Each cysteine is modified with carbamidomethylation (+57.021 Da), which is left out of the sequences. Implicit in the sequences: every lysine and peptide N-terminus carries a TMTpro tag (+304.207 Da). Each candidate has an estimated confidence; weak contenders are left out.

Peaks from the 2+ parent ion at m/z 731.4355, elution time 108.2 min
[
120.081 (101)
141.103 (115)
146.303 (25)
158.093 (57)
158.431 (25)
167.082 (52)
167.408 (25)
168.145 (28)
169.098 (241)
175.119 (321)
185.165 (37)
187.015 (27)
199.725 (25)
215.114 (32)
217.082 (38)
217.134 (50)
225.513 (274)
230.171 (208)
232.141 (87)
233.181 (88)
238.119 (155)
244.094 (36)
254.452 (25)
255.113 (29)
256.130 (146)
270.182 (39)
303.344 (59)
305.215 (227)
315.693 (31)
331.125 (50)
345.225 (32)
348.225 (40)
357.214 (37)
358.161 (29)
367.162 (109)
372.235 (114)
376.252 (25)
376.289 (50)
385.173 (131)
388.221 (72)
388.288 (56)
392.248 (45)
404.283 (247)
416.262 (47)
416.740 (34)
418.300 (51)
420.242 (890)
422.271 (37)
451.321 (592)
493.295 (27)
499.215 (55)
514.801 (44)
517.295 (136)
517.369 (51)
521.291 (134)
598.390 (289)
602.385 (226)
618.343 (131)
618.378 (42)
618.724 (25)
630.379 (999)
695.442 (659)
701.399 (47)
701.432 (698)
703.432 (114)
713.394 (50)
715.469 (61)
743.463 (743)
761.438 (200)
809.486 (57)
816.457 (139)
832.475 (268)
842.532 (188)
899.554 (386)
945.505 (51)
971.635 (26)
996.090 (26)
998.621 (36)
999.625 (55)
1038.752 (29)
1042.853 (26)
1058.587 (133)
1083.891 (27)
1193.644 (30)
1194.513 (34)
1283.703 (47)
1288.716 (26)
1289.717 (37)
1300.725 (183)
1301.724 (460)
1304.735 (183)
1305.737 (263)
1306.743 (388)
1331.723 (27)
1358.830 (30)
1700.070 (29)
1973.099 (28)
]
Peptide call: VLEDALTAIGR - 99%
Chemical formula: C58[13C]7H113N15[15N]2O20 | Precursor error: +2.8 ppm | Intensity explained: 20% | Organism: Rattus norvegicus | Neutral mass: 1460.856 Da
Peaks accounted for: 158.09 (y1-NH3), 175.12 (y1), 215.11 (y2-NH3), 232.14 (y2), 305.22 (cleaved tag), 345.23 (y3), 376.29 (a1), 404.28 (b1), 416.26 (y4), 517.37 (b2), 701.43 (y7), 761.44 (b4), 816.46 (y8), 832.48 (b5), 945.51 (y9), 1058.59 (y10)

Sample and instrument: This sample is of Rattus norvegicus origin. Experimental condition: material: whole brain. The digestion used trypsin. MS2 spectra: HCD, acquired on Orbitrap Fusion.